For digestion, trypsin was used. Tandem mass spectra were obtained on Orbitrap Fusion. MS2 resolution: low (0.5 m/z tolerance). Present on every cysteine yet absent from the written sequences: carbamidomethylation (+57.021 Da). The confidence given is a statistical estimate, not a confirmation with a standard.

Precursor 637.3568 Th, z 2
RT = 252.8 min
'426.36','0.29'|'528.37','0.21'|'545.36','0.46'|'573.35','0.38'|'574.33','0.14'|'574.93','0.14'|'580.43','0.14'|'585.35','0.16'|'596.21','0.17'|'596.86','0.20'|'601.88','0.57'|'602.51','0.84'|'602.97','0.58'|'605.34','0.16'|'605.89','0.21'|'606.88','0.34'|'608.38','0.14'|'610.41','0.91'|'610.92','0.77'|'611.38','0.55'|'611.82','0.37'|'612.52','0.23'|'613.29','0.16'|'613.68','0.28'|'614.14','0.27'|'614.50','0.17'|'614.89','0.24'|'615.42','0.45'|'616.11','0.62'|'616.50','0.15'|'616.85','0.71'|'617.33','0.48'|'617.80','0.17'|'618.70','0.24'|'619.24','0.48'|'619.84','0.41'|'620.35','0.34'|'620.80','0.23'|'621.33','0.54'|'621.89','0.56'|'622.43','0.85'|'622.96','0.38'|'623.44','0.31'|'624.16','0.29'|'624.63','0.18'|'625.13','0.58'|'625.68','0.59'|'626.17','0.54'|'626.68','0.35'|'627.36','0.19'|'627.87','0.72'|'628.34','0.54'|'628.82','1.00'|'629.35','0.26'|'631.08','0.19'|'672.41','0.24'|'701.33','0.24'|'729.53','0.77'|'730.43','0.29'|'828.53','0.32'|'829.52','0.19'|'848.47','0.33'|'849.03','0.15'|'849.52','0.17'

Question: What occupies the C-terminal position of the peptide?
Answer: R (arginine).

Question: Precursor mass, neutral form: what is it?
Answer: Neutral mass: 1272.699 Da; formula: (m/z − 1.00728) × 2.

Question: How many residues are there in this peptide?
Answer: The peptide has 12 residues.

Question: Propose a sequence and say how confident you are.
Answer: FAQVVGVFPGPR
Reliability: 99%

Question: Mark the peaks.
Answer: 426.36 [y4] | 528.37 [b5-NH3 or y10 2+] | 545.36 [b5] | 573.35 [y5] | 574.33 [y5 13C] | 585.35 [b6-NH3] | 602.51 [b6] | 628.34 [precursor-H2O 2+] | 672.41 [y6] | 701.33 [b7] | 729.53 [y7] | 730.43 [y7 13C] | 828.53 [y8] | 829.52 [y8 13C] | 848.47 [b8]

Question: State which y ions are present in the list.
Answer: y4, y5, y6, y7 and y8.

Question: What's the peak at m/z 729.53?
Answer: m/z 729.53 is labelled y7, which refers to the last 7 residues (GVFPGPR), charge 1+.

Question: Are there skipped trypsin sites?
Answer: Missed sites: 0.